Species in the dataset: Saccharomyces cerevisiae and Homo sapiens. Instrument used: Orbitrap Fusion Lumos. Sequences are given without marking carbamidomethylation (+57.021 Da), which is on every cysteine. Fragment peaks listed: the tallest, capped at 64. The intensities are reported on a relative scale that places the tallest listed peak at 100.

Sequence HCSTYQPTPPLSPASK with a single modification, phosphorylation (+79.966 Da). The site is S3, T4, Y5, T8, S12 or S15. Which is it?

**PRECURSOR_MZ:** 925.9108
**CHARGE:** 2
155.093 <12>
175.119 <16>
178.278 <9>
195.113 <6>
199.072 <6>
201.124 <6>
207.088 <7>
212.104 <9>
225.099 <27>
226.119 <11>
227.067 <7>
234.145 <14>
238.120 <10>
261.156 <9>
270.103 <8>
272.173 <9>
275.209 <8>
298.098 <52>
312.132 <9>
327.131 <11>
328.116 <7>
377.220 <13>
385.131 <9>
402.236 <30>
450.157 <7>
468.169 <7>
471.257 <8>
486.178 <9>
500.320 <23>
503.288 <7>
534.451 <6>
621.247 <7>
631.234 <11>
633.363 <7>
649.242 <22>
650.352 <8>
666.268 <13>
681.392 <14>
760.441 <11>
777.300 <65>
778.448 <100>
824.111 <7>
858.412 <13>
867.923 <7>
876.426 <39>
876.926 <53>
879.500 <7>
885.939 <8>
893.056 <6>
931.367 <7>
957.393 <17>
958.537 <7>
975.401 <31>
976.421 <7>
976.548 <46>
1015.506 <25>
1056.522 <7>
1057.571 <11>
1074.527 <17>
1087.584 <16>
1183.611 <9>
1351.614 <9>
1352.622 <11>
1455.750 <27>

S12 fits y2 at 234.145 and y4 at 402.236; the alternative, S15, fails to. Judged by y8 at 876.426 and b8 at 975.401, the fit is to S12 and not to T8. The ions b6 at 777.300, y8 at 876.426 and b8 at 975.401 fit S12 and not Y5. Modified at S12: HCSTYQPTPPLS(+79.97)PASK.

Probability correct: 0.99
Matched peaks: 195.113 = int PP | 226.119 = int QP | 234.145 = y2 | 270.103 = a2 | 298.098 = b2 | 385.131 = b3 | 402.236 = y4 | 468.169 = b4-H2O | 471.257 = y5-H3PO4 | 486.178 = b4 | 621.247 = a5 | 631.234 = b5-H2O | 649.242 = b5 | 681.392 = y7-H3PO4 | 777.300 = b6 | 778.448 = y8-H3PO4 | 858.412 = y8-H2O | 876.426 = y8 | 876.926 = precursor-H3PO4++ | 879.500 = y9-H3PO4 | 957.393 = b8-H2O | 975.401 = b8 | 976.548 = y10-H3PO4 | 1056.522 = y10-H2O | 1074.527 = y10 | 1351.614 = b12-H3PO4 | 1352.622 = b12-H3PO4 M+1 | 1455.750 = y14-H3PO4